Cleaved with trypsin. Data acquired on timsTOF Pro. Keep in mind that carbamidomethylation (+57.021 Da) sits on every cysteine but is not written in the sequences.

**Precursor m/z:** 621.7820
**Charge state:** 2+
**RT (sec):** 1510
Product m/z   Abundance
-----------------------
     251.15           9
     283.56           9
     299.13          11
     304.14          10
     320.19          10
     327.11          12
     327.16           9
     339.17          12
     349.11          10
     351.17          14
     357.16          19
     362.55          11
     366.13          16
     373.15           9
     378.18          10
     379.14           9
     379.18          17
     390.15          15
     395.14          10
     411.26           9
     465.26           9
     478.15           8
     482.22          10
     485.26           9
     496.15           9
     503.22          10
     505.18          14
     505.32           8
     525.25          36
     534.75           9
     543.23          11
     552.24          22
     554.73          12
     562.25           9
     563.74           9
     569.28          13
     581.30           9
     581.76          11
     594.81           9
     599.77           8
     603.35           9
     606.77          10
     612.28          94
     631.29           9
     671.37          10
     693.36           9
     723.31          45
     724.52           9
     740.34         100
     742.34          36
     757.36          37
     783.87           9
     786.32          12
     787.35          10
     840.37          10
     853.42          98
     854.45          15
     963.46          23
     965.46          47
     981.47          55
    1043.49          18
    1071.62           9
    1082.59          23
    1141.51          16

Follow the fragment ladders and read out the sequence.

The precursor at m/z 621.7820 with charge 2+ has a neutral mass of 1241.549 Da.

y ladder (C-terminus first), start = water + proton (19.018):
y ion 378.18: +359.16 = an unread stretch
y ion 525.25: +147.07 = F
y ion 612.28: +87.03 = S
y ion 740.34: +128.06 = Q
y ion 853.42: +113.08 = L/I
y ion 981.47: +128.05 = Q
y ion 1141.51: +160.04 = C(+57.02)
Step from the final y ion to the whole peptide (MH+): 101.05 = T

b ladder as read from the N-terminus, with a proton (1.007) as the base:
b ion 390.15: +389.14 = an unread stretch
b ion 503.22: +113.07 = L/I
b ion 631.29: +128.07 = Q

From these steps alone: TCQLQSF<359.16>. L is written for L/I.

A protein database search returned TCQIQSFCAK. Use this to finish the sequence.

The gap of 359.16 is C[Carbamidomethyl]AK, calculated 359.163.
Whole peptide: calculated 1241.553 Da, measured 1241.549.

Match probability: 99%
Annotated peaks:
| m/z | ion |
|---|---|
| 378.18 | y3 |
| 525.25 | y4 |
| 612.28 | y5 |
| 740.34 | y6 |
| 853.42 | y7 |
| 981.47 | y8 |
| 1141.51 | y9 |
| 390.15 | b3 |
| 503.22 | b4 |
| 631.29 | b5 |
| 723.31 | y6-NH3 |
| 963.46 | y8-H2O |
| 562.25 | y9-H2O++ |